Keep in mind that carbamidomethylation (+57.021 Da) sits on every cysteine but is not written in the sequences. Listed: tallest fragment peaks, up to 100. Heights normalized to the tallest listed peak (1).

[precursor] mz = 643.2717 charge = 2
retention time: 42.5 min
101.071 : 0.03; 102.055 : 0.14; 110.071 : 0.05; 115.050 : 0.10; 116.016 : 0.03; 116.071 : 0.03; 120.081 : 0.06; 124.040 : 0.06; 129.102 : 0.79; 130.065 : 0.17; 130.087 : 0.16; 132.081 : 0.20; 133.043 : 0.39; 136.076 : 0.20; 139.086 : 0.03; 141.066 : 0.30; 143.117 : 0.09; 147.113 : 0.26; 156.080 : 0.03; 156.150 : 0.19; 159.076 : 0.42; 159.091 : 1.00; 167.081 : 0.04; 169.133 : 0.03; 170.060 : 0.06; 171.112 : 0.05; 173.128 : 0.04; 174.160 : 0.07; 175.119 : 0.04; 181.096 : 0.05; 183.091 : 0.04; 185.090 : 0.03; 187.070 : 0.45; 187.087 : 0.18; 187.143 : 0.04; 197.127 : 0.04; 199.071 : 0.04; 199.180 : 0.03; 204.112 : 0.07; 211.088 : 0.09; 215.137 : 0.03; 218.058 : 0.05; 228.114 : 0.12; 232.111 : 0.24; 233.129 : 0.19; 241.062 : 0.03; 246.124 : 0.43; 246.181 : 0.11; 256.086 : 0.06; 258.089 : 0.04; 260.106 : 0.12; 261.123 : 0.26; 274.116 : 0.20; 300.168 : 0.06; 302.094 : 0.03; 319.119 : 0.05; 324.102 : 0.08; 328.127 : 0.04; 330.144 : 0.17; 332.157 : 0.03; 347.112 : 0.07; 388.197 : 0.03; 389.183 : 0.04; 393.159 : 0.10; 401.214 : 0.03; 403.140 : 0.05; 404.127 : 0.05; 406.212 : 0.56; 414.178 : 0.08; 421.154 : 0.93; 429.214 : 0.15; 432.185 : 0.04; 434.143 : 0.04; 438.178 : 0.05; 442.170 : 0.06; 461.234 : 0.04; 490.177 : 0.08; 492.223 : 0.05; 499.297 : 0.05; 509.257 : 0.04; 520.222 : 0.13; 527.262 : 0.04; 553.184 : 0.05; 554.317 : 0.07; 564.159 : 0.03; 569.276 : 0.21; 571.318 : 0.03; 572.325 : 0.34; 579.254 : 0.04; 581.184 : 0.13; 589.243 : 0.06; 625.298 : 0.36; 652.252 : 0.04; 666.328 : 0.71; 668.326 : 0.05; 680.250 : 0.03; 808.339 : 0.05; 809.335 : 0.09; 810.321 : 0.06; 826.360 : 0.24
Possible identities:
#1 GESWCPYCVK, 99%
PTMs: only the fixed ones | Molecular formula: C56H80N14O17S2 | Calculated mass: 1284.5267 Da | Backbone bonds with an ion: 7 of 9 | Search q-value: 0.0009 | Source protein: Thioredoxin domain-containing protein 17 (cl, Q9VMQ9) | Observed mass: 1284.529 Da
Peak labels: y1 (147.113), y2 (246.181), y3 (406.212), y4 (569.276), y5 (666.328), y6 (826.360), b2 (187.070), y1-H2O (129.102), y1-NH3 (130.087), y3-NH3 (389.183), y6-NH3 (809.335), b4-H2O (442.170), a2 (159.076), internal CPY (421.154), internal PYCV (520.222), internal CPYC (581.184), imm E (102.055), imm C(cam) (133.043), imm Y (136.076), imm W (159.091)

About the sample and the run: Material from Drosophila melanogaster was analysed. Sample details: extract: affinity pull-down. The protease here was trypsin. Acquired on Q Exactive with HCD.